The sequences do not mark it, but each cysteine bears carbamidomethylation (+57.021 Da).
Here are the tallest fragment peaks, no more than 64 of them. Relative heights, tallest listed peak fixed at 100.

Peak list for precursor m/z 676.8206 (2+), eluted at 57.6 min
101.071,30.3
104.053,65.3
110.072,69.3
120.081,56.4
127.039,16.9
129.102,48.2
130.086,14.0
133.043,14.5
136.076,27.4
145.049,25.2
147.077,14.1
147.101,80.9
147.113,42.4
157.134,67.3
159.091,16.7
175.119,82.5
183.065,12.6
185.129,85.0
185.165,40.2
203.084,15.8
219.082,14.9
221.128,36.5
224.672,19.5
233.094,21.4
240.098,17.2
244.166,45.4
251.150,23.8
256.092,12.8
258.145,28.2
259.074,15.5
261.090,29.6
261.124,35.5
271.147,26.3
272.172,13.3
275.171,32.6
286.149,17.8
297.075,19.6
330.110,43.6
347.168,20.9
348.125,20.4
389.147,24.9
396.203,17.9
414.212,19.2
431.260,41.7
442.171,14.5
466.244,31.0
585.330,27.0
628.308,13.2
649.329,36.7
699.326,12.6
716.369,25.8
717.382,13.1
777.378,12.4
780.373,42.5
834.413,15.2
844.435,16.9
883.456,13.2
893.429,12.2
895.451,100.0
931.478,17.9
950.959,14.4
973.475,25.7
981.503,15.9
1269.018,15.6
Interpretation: LAMEQMAM[Oxidation]GVQK (0.95)
PTMs: oxidation on M8 | Formula: C55H97N15O18S3 | Calculated monoisotopic mass: 1351.6298 Da | Precursor error: -2.3 ppm | Explained intensity: 33% | Backbone bonds with an ion: 6 of 11 | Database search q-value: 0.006 | Species: Chlamydomonas reinhardtii | Order not shown by the fragments: L1-A2, M3-Q5, A7-M8, G9-V10
Peaks accounted for: 101.071 -> immonium Q; 104.053 -> immonium M; 129.102 -> y1-H2O; 130.086 -> y1-NH3; 147.113 -> y1; 157.134 -> a2; 185.129 -> b2; 258.145 -> y2-NH3; 275.171 -> y2; 389.147 -> int(MEQ); 431.260 -> y4; 585.330 -> y6-CH4SO; 649.329 -> y6; 780.373 -> y7; 844.435 -> y8-CH4SO; 973.475 -> y9-CH4SO

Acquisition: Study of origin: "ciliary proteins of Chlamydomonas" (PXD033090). In terms of species, the sample is from Chlamydomonas reinhardtii. Protein cleavage by trypsin. Data were collected with HCD fragmentation on Q Exactive HF.